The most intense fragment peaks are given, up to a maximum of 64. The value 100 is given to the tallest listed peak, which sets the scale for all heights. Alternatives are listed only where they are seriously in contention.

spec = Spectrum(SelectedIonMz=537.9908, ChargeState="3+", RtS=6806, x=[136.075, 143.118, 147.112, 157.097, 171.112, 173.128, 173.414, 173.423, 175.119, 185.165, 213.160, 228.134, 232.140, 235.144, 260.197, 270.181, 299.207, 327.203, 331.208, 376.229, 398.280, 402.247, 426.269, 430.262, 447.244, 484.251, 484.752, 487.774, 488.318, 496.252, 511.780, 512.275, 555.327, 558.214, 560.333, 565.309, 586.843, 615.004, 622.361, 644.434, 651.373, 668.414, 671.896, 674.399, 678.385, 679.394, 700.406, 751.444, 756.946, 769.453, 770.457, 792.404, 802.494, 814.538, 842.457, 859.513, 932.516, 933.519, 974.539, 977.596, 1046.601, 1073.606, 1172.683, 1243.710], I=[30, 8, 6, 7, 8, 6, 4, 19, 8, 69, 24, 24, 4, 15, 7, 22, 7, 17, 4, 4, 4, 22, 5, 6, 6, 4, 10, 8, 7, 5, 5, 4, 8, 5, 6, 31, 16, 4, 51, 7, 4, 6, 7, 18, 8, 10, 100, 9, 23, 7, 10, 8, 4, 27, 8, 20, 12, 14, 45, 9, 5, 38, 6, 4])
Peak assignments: 175.119 y1 +R; 488.318 y4 +SII; 674.399 y5 +W; 802.494 y6 +K; 859.513 y7 +G; 430.262 y7++; 974.539 y8 +D; 487.774 y8++; 1073.606 y9 +V; 1172.683 y10 +V; 586.843 y10++; 1243.710 y11 +A; 622.361 y11++; 671.896 y12++ +V; 700.406 y13++ +G; 756.946 y14++ +L; 213.160 b2 +VL; 270.181 b3 +G; 185.165 a2; 143.118 internal-LG-CO; 157.097 internal-GV; 171.112 internal-LG; 228.134 internal-GVA; 327.203 internal-GVAV
First choice: VLGVAVVDGKWSIIR - confident
Modifications: none
Formula: C75H126N20O19
Calculated mass: 1610.9508 Da
Explained intensity: 59%
Protein match: Aminoglycoside phosphotransferase family protein (WMQ36_26795, A0ABV1DDW3)
Protein's organism: Enterocloster hominis
Observed mass: 1610.951 Da
Stretches of unproven order: S12-I14
Another precursor seems to contribute: RVEIGLTYIYGIGR (3+), giving 232.140 y2; 402.247 y4; 555.327 b5; 565.309 y5; 769.453 b7; 932.516 b8

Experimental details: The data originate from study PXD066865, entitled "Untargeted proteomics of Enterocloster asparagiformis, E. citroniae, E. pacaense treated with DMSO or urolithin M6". Recorded for this sample: material: cell lysate; treatment: vehicle (DMSO); time: 4 h. The proteins had been digested by trypsin. The peptides were measured on Orbitrap Fusion.